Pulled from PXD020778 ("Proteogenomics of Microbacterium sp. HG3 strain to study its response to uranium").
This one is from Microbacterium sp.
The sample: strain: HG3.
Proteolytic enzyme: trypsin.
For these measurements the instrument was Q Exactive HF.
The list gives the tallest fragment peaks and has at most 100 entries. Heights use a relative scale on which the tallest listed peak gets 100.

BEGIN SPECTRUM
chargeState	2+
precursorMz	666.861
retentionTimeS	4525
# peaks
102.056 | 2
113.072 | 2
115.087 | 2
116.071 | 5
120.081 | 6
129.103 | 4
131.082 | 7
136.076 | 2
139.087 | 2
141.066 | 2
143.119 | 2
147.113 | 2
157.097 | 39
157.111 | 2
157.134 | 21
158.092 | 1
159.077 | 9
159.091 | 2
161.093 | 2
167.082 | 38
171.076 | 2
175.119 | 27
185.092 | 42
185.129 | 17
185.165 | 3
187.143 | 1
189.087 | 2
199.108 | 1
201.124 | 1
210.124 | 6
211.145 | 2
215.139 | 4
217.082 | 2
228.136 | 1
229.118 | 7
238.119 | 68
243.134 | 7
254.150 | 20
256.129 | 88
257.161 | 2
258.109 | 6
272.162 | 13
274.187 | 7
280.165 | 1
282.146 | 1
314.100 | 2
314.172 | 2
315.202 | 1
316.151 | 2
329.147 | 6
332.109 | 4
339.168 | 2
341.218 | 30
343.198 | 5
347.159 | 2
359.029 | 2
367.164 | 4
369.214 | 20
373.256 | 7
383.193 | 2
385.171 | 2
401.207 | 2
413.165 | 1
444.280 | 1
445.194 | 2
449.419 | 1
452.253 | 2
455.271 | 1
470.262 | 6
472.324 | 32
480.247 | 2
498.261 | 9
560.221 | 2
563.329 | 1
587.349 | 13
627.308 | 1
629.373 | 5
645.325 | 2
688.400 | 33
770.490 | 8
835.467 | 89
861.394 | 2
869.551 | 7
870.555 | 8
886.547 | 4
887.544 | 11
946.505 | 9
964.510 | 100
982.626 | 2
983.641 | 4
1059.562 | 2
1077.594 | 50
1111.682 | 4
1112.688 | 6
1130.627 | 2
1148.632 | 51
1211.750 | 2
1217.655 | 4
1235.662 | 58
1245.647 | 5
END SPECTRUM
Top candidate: PSALEFTDVVVR (0.99)
Modified residues: none; Monoisotopic mass: 1331.7085 Da; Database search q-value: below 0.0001; Neutral mass: 1331.707 Da
Annotated peaks:
964.510	y8
835.467	y7
256.129	b3
238.119	b3-H2O
1235.662	y11
1148.632	y10
1077.594	y9
185.092	b2
157.097	a2
167.082	b2-H2O
688.400	y6
472.324	y4
341.218	a4
175.119	y1
157.134	int(AL-CO)
254.150	int(SAL-H2O)
369.214	b4
185.129	int(AL)
587.349	y5
272.162	int(SAL)
498.261	b5
946.505	y8-H2O
159.077	int(SA)
373.256	y3
274.187	y2
243.134	int(LE)
131.082	int(SA-CO)
120.081	imm F
470.262	a5
215.139	int(LE-CO)
1217.655	y11-H2O
314.172	int(ALE)
217.082	int(TD)
645.325	b6
189.087	int(TD-CO)
316.151	int(TDV)
861.394	b8
102.056	imm E
1130.627	y10-H2O
141.066	int(SA-H2O)
480.247	b5-H2O
257.161	y2-NH3
228.136	a3
627.308	b6-H2O
158.092	y1-NH3